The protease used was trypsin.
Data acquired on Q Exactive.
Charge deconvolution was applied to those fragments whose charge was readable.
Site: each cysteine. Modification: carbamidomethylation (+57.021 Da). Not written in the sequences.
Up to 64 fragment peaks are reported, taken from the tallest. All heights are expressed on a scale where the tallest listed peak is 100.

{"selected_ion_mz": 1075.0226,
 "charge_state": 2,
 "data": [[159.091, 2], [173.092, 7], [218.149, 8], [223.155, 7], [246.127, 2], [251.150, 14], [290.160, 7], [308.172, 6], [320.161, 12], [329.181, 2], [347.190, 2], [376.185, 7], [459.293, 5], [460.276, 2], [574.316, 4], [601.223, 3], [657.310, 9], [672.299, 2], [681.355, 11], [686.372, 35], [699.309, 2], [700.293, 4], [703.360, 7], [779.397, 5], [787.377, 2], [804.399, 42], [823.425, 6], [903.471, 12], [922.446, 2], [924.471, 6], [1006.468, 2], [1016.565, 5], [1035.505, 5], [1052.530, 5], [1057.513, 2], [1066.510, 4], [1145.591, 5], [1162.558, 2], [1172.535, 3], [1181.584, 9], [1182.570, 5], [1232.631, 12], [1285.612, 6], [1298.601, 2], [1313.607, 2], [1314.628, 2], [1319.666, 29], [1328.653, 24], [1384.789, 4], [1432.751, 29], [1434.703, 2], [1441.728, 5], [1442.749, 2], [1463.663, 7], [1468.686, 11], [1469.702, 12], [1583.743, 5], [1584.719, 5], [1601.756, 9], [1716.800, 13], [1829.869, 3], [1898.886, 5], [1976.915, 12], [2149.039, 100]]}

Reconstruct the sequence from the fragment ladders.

For the precursor at m/z 1075.0226 in charge state 2+, the neutral mass is 2148.031 Da.

y ladder, read from the C-terminal end, beginning with water plus a proton (19.018):
y2 218.149: +199.131 = possibly A + K
y3 347.190: +129.041 = E
y4 460.276: +113.086 = L/I
y6 686.372: +226.096 = possibly E + P
y7 823.425: +137.053 = H
y8 924.471: +101.046 = T
y9 1052.530: +128.059 = Q
y10 1181.584: +129.054 = E
y11 1328.653: +147.069 = F
y12 1441.728: +113.075 = L/I
y13 1601.756: +160.028 = C(+57.02)
y14 1716.800: +115.044 = D
y15 1829.869: +113.069 = L/I
From the final y ion to the whole peptide (MH+): 319.17 = possibly R + Y

Beginning at a proton (1.007), read the b ions from the N-terminus:
b2 173.092: +172.085 = possibly A + T
b3 320.161: +147.069 = F
b? 1463.663: +1143.502 = a gap, not read here

Partial sequence: [172.085 Da]FLDCLFEQTH[226.096 Da]LE[199.131 Da]. L is written for L/I.

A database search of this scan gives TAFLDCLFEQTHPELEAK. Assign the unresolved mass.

172.085 = TA (calculated 172.085)
226.096 = PE (calculated 226.095)
199.131 = AK (calculated 199.132)
Its calculated mass is 2148.020 Da, and the precursor gives 2148.031.

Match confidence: 90%
Explained peaks: y2 (218.149); y3 (347.190); y4 (460.276); y6 (686.372); y7 (823.425); y8 (924.471); y9 (1052.530); y10 (1181.584); y11 (1328.653); y12 (1441.728); y13 (1601.756); y14 (1716.800); y15 (1829.869); y16 (1976.915); b2 (173.092); b3 (320.161); b12 (1463.663); y3-H2O (329.181); y9-NH3 (1035.505); y13-H2O (1583.743); y13-NH3 (1584.719); parent-NH3++ (1066.510); internal FLD (376.185)